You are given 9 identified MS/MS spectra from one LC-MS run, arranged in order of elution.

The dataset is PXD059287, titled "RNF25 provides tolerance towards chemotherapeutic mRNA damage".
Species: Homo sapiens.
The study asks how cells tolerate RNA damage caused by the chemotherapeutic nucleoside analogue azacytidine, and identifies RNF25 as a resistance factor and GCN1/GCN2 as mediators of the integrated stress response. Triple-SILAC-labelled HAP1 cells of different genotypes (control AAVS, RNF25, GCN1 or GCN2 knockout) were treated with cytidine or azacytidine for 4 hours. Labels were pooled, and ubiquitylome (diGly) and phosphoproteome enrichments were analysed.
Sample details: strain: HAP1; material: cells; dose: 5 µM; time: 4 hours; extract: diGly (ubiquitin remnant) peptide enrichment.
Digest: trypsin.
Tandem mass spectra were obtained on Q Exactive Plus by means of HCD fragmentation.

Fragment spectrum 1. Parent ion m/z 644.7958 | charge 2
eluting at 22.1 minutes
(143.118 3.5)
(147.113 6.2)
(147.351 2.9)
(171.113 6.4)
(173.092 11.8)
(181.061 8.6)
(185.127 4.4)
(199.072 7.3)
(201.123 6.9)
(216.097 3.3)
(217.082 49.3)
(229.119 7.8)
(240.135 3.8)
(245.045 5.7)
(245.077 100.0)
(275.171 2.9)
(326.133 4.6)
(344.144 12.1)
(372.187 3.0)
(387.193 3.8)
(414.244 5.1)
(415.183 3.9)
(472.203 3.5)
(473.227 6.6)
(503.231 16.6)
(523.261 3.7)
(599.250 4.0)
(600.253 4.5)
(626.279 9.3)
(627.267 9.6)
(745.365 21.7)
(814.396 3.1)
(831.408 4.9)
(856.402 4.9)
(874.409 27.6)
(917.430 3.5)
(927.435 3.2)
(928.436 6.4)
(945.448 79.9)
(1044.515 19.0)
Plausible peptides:
1. DEVAEK[+114.0429]C[+125.0477]QK (strong, 90%)
Peak labels: 245.077 is b2, 945.448 is y6, 217.082 is a2, 874.409 is y5, 745.365 is y4, 1044.515 is y7, 503.231 is y3, 344.144 is b3, 229.119 is int EV, 201.123 is int EV-CO, 473.227 is y6^2, 171.113 is int VA, 147.113 is y1, 856.402 is y5-H2O, 326.133 is b3-H2O, 415.183 is b4, 143.118 is int VA-CO, 927.435 is y6-H2O, 372.187 is int EK[+114.0429], 275.171 is y2

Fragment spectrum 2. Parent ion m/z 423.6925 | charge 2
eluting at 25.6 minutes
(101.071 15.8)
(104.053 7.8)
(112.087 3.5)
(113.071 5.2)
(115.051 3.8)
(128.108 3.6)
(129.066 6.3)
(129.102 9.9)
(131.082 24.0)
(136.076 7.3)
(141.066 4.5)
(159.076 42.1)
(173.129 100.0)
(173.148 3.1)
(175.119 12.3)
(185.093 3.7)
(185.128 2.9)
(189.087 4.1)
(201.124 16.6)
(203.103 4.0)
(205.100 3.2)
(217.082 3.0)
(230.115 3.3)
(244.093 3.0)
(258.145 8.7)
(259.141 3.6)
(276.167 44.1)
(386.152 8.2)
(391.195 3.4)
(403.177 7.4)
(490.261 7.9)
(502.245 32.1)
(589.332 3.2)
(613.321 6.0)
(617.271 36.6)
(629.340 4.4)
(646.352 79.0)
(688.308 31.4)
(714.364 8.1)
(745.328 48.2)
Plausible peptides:
1. TGADVC[+125.0477]R (strong, 90%)
Peak labels: 745.328 is y6, 159.076 is b2, 617.271 is y4, 502.245 is y3, 688.308 is y5, 131.082 is a2, 175.119 is y1, 386.152 is y2-NH3, 403.177 is y2, 141.066 is b2-H2O, 112.087 is R-NH3 immonium, 230.115 is b3, 244.093 is int GAD
Probably co-isolated: TVGVVDTR (2+), giving 201.124 is b2, 258.145 is b3, 276.167 is y2, 391.195 is y3, 490.261 is y4, 589.332 is y5, 646.352 is y6

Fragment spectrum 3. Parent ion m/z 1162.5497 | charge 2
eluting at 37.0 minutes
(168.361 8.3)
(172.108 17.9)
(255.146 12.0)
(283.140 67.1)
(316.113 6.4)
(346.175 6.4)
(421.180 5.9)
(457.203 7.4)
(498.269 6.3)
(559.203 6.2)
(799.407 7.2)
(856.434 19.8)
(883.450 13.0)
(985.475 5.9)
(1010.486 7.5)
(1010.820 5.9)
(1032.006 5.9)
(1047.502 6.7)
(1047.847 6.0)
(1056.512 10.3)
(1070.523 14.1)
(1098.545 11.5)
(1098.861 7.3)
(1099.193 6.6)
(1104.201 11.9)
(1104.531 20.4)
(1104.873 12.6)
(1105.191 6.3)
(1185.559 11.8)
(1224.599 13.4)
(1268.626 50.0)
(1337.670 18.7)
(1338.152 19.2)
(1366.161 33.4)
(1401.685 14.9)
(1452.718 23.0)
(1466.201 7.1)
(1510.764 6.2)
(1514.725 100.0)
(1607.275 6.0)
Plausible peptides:
1. [Acetyl]-SGEENPASK[GG]PTPVQDVQGDGR (strong, 90%)
Bonds covered: 6 of 20
Peak labels: 1268.626 is y12, 1070.523 is y10, 883.450 is y16^2, 799.407 is y14^2, 316.113 is b3, 1510.764 is y13, 559.203 is b5

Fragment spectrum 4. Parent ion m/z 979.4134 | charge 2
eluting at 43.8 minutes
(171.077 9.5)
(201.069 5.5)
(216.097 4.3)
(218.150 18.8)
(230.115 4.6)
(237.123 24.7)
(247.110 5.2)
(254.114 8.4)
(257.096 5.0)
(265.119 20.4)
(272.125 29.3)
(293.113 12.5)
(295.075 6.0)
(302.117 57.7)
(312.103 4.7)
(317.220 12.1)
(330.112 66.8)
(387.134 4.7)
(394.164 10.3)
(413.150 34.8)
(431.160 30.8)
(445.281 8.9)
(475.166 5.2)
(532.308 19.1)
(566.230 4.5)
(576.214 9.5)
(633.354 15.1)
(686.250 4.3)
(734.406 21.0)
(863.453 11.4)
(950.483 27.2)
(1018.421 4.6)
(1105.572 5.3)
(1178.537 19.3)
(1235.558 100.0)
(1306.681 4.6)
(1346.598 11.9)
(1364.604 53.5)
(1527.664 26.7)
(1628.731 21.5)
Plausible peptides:
1. TC[+125.0477]TYEGC[+125.0477]SETTSQVAK (strong, 90%)
Peak labels: 1235.558 is y11, 330.112 is b2, 302.117 is a2, 1364.604 is y12, 413.150 is b3-H2O, 431.160 is b3, 950.483 is y9, 1527.664 is y13, 237.123 is int TY-CO, 734.406 is y7, 265.119 is int TY, 1178.537 is y10, 532.308 is y5, 218.150 is y2, 633.354 is y6, 293.113 is int YE, 317.220 is y3, 1346.598 is y12-H2O, 863.453 is y8, 394.164 is int TYE, 576.214 is b4-H2O, 445.281 is y4, 247.110 is int TY-H2O, 312.103 is b2-H2O, 216.097 is int SQ

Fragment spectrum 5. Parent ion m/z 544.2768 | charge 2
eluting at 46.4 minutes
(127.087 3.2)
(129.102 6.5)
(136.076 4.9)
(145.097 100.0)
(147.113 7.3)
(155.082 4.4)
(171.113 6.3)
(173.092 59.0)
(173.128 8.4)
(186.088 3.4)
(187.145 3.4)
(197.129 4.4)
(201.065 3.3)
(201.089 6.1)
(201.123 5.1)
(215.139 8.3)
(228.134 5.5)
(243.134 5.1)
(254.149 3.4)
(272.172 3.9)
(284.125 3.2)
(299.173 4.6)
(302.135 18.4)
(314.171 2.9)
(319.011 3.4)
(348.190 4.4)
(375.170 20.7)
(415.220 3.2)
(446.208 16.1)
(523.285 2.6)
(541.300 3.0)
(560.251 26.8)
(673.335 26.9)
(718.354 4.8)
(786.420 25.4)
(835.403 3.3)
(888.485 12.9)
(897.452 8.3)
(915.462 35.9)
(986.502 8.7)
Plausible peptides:
1. TAELLNAC[+125.0477]K (strong, 90%)
Peak labels: 145.097 is a2, 173.092 is b2, 915.462 is y7, 673.335 is y5, 560.251 is y4, 786.420 is y6, 375.170 is y2, 302.135 is b3, 446.208 is y3, 986.502 is y8, 897.452 is y7-H2O, 215.139 is int EL-CO, 147.113 is y1, 129.102 is y1-H2O, 201.089 is int AE, 228.134 is int LN, 243.134 is int EL, 299.173 is int LNA, 155.082 is b2-H2O, 186.088 is int NA, 284.125 is b3-H2O, 415.220 is b4, 314.171 is int AEL

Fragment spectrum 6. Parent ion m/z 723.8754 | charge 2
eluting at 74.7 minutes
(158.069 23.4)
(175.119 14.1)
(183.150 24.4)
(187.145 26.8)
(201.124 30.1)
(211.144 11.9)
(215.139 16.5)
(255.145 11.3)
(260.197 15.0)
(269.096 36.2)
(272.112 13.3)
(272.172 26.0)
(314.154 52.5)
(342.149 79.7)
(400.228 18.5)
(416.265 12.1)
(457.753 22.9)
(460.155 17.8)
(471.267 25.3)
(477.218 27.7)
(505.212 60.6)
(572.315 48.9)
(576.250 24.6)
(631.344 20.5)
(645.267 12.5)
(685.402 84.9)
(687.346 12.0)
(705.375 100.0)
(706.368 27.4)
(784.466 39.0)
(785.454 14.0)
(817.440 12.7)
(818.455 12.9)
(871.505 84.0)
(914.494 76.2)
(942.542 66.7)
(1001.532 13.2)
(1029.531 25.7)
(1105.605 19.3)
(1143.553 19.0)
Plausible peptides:
1. C[+125.0477]LYASVLTAQPR (strong, 90%)
Peak labels: 685.402 is y6, 871.505 is y8, 342.149 is b2, 942.542 is y9, 505.212 is b3, 314.154 is a2, 572.315 is y5, 784.466 is y7, 477.218 is a3, 187.145 is int LT-CO, 272.172 is y2, 471.267 is y4, 576.250 is b4, 1105.605 is y10, 400.228 is y3, 215.139 is int LT, 175.119 is y1, 645.267 is b5-H2O, 255.145 is y2-NH3

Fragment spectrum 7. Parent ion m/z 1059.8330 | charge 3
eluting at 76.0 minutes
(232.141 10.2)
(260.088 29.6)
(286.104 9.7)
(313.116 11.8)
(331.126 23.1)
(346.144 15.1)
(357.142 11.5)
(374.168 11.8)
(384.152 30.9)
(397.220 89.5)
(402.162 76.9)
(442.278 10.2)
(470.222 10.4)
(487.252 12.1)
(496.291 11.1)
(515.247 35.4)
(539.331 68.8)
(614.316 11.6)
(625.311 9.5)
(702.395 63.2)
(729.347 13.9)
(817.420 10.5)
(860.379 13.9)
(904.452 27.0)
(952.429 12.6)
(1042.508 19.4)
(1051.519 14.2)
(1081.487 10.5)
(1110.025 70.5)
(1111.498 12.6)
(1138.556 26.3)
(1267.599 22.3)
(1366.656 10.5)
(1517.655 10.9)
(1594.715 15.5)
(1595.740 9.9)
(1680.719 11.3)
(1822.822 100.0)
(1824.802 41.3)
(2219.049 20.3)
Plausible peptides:
1. SGDAAIVDMVPGK[+114.0429]PMC[+125.0477]VESFSDYPPLGR (strong, 90%)
Peak labels: 1822.822 is y15, 397.220 is int PGK[+114.0429], 402.162 is b5, 1110.025 is y18^2, 539.331 is y5, 702.395 is y6, 515.247 is b6, 384.152 is b5-H2O, 260.088 is b3, 904.452 is y8, 1138.556 is y10, 331.126 is b4, 1267.599 is y11, 2219.049 is y18, 1594.715 is y13, 346.144 is int VDM, 1051.519 is y9, 860.379 is b9, 729.347 is b8, 487.252 is a6, 374.168 is a5, 313.116 is b4-H2O, 614.316 is b7, 496.291 is int VPGK[+114.0429], 817.420 is y7, 1366.656 is y12, 232.141 is y2, 442.278 is y4, 625.311 is int PGK[+114.0429]PM

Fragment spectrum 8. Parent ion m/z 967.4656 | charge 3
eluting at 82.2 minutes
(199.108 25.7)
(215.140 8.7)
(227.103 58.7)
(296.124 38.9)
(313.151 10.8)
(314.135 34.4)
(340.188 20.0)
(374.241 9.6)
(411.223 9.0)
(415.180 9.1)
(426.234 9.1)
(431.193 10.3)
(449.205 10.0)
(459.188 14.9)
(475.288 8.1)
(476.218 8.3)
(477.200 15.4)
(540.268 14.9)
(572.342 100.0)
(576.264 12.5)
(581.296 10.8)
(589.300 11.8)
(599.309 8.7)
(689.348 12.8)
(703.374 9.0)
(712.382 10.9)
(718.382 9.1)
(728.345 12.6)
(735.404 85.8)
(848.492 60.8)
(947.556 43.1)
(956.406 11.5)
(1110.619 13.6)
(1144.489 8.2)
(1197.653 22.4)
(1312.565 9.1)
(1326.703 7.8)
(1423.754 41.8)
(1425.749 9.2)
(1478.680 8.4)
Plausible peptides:
1. TSPELAESC[+125.0477]TWFPESYVIYPTNLK (strong, 90%)
Peak labels: 572.342 is y5, 735.404 is y6, 848.492 is y7, 227.103 is int PE, 947.556 is y8, 1423.754 is y12, 296.124 is int SPE-H2O, 314.135 is int SPE, 199.108 is int PT, 1197.653 is y10, 340.188 is int PEL, 477.200 is int PESY, 540.268 is int PELAE, 1110.619 is y9, 689.348 is int PESYVI, 728.345 is b7, 576.264 is int PESYV, 712.382 is y12^2, 313.151 is int PTN, 581.296 is b6-H2O, 374.241 is y3, 415.180 is b4, 718.382 is y6-NH3, 426.234 is int PTNL, 1312.565 is b11-H2O, 703.374 is y12-H2O^2, 411.223 is int PELA, 599.309 is b6, 476.218 is int YPTN, 1144.489 is b10, 475.288 is y4, 1326.703 is y11

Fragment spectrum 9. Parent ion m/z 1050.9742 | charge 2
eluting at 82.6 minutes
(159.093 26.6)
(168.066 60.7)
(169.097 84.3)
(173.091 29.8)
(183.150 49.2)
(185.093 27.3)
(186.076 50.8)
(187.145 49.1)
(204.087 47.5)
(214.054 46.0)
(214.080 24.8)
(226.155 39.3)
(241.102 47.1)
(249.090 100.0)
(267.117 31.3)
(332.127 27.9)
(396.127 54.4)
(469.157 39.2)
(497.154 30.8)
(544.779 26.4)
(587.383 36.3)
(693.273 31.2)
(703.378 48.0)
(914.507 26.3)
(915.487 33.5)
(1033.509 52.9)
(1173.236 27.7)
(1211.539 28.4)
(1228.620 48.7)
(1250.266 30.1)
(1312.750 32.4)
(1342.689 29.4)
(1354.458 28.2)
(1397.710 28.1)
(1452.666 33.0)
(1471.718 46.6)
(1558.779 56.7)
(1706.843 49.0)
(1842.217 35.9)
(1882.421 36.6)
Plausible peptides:
1. TM[+15.9949]M[+15.9949]FSEDEALC[+125.0477]VVDLLK (strong, 90%)
Peak labels: 249.090 is b2, 1558.779 is y13, 396.127 is b3, 1471.718 is y12, 587.383 is y5, 1342.689 is y11, 332.127 is b3-CH4SO, 185.093 is b2-CH4SO, 914.507 is y7